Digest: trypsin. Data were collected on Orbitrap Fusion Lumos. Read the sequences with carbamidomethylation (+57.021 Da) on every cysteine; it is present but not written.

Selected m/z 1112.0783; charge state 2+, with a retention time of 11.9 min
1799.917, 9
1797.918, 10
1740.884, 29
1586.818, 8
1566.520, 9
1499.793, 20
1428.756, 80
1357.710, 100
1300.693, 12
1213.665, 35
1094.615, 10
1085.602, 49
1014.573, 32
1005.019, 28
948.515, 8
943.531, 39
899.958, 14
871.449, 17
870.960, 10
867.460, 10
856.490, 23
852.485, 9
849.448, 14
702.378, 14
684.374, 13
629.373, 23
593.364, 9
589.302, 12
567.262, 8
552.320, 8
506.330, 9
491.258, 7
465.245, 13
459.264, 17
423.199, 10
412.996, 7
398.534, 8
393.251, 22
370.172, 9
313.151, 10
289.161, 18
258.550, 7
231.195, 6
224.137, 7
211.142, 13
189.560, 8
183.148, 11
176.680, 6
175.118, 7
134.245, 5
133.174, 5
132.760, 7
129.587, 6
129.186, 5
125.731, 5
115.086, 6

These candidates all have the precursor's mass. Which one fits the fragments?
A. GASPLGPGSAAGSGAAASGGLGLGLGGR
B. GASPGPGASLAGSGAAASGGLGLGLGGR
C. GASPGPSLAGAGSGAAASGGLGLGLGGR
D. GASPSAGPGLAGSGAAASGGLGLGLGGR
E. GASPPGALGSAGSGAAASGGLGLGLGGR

Choice A (GASPLGPGSAAGSGAAASGGLGLGLGGR).

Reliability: very strong, 99%
What each peak is:
175.118,y1
183.148,int PL-CO
211.142,int PL
289.161,y3
313.151,b4
459.264,y5
465.245,b6-H2O
629.373,y7
856.490,y10
870.960,y22²⁺
943.531,y11
1014.573,y12
1085.602,y13
1213.665,y15
1300.693,y16
1357.710,y17
1428.756,y18
1499.793,y19
1586.818,y20
1740.884,y22
1797.918,y23